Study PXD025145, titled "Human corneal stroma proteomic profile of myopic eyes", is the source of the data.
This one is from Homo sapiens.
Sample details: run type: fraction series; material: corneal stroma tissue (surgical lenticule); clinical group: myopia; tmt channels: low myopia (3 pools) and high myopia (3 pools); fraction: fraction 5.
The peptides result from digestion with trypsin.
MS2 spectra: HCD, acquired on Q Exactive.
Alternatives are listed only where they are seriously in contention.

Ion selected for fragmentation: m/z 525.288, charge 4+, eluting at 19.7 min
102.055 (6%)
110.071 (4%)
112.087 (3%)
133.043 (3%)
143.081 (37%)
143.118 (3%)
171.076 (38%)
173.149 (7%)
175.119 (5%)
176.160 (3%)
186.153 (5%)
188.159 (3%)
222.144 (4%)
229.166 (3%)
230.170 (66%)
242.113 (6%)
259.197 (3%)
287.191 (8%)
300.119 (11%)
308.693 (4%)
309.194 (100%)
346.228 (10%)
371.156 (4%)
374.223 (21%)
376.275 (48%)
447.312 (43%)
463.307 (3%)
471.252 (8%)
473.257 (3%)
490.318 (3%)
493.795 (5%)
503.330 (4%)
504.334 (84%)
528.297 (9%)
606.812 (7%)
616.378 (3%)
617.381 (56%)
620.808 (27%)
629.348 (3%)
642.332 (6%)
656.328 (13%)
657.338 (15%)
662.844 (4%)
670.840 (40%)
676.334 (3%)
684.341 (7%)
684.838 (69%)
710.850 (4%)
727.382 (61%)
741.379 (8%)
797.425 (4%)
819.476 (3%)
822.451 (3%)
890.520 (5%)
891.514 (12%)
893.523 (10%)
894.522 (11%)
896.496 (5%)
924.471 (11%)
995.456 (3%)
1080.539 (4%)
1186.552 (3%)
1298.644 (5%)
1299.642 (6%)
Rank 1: [TMT6plex]-GSPGEAGRP[Oxidation]GEAGLP[Oxidation]GAK[TMT6plex], probability 70%
Peaks accounted for:
102.06	E immonium
112.09	R-NH3 immonium
143.08	internal P[Oxidation]G-CO
171.08	internal P[Oxidation]G
230.17	cleaved tag
242.11	internal SPG
259.20	a1
287.19	b1
300.12	internal P[Oxidation]GE
309.19	y4^2
346.23	a2
371.16	internal SPGE
374.22	b2
376.28	y1
447.31	y2
471.25	b8^2
504.33	y3
528.30	b4
617.38	y4
620.81	b11^2
629.35	a5
656.33	b12^2
657.34	b5
684.84	b13^2
741.38	b14^2
924.47	b8-NH3